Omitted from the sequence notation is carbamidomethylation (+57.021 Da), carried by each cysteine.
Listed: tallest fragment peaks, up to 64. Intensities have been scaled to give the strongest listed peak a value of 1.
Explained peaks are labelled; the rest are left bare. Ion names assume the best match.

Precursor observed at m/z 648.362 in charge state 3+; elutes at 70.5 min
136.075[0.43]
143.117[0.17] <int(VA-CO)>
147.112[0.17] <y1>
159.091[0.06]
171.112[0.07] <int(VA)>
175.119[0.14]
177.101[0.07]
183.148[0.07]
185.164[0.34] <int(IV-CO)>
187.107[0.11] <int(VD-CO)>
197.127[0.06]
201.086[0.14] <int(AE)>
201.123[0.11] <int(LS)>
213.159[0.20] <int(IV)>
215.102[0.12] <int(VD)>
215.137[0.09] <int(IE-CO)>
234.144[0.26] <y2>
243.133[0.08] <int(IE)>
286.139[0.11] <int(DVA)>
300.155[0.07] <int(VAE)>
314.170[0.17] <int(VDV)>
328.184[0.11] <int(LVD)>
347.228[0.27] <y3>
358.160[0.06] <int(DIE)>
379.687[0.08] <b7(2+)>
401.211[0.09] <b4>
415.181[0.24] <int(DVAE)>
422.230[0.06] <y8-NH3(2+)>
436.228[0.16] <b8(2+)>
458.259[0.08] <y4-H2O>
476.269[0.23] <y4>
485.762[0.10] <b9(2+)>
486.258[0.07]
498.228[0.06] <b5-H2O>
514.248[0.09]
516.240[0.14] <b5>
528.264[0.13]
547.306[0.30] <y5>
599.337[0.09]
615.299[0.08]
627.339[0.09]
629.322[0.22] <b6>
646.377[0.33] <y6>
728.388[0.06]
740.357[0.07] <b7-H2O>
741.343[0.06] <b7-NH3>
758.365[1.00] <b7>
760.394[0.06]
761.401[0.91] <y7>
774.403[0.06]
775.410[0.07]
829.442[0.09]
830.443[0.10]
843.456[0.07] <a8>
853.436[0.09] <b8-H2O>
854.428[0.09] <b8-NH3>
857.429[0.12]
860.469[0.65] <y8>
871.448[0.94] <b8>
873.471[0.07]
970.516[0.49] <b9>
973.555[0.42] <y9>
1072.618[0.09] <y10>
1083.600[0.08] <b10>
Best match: TGNKDIEIVLVDVAELSK
Assignment confidence: near certain, 99%
Other possibilities: none in contention
Share of listed intensity explained: 83%; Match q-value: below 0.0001; Organism: Phaeodactylum tricornutum; Measured neutral mass: 1942.064 Da; Order not shown by the fragments: T1-K4

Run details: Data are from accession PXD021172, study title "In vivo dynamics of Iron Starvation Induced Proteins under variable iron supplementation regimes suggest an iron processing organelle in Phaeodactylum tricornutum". The sample was taken from Phaeodactylum tricornutum. Experimental condition: material: cells. Digestion enzyme: trypsin. Analysis was carried out on Q Exactive Plus.